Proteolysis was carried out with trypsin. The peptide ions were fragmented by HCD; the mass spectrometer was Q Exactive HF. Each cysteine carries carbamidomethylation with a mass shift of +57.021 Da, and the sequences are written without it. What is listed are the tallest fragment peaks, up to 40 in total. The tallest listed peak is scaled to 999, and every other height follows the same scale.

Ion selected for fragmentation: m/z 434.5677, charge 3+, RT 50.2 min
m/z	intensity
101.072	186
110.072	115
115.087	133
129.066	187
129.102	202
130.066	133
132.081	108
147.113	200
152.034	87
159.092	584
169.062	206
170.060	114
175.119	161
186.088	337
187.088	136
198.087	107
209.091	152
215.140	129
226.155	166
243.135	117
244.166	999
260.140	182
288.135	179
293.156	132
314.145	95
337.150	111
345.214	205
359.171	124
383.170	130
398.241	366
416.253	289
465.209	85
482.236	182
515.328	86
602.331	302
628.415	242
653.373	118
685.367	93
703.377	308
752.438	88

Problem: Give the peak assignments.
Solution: 147.113 = y1+ +K | 244.166 = y2+ +P | 345.214 = y3+ +T | 416.253 = y4+ +A | 602.331 = y5+ +W | 703.377 = y6+ +T | 186.088 = b2+ +GQ | 314.145 = b3+ +Q | 129.102 = y1-H2O+ | 226.155 = y2-H2O+ | 398.241 = y4-H2O+ | 293.156 = y5-NH3++ | 685.367 = y6-H2O+ | 169.062 = b2-NH3+ | 383.170 = b4-H2O+ | 482.236 = b5-H2O+ | 260.140 = int TW-CO | 288.135 = int TW | 359.171 = int TWA | 101.072 = immonium Q | 159.092 = immonium W

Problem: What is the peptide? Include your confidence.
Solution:
- GQQSVVTWATPK [high, 99%]